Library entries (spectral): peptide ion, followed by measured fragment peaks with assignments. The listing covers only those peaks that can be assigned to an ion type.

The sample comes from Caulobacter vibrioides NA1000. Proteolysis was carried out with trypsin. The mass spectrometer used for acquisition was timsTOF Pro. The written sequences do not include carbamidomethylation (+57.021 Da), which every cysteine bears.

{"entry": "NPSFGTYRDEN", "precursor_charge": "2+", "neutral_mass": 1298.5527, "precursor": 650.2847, "mz": [299.13, 533.23, 536.23, 544.74, 584.26, 696.30, 854.36, 1001.43, 1088.46, 1185.52, 1299.56], "height": [9, 28, 9, 9, 20, 34, 100, 17, 34, 99, 93], "annotation": ["b3", "y4", "y9-NH3²⁺", "y9²⁺", "b10²⁺", "y5", "y7", "y8", "y9", "y10", "prec"]}
Assignment confidence: 99%

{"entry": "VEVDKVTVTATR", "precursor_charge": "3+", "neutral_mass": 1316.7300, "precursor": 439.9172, "mz": [244.13, 347.20, 431.23, 442.26, 448.25, 547.32, 553.30, 571.31, 601.33, 648.37, 670.38, 729.43, 747.43, 753.41, 771.43, 875.53, 990.55, 1200.66, 1218.67], "height": [14, 11, 5, 9, 53, 31, 16, 8, 7, 100, 8, 7, 49, 5, 5, 30, 18, 9, 23], "annotation": ["internal-DK", "y3", "y4-NH3", "internal-VDKV", "y4", "y5", "b5-H2O", "b5", "y11-NH3²⁺", "y6", "b6", "y7-H2O", "y7", "b7-H2O", "b7", "y8", "y9", "y11-H2O", "y11"]}
Assignment confidence: 99%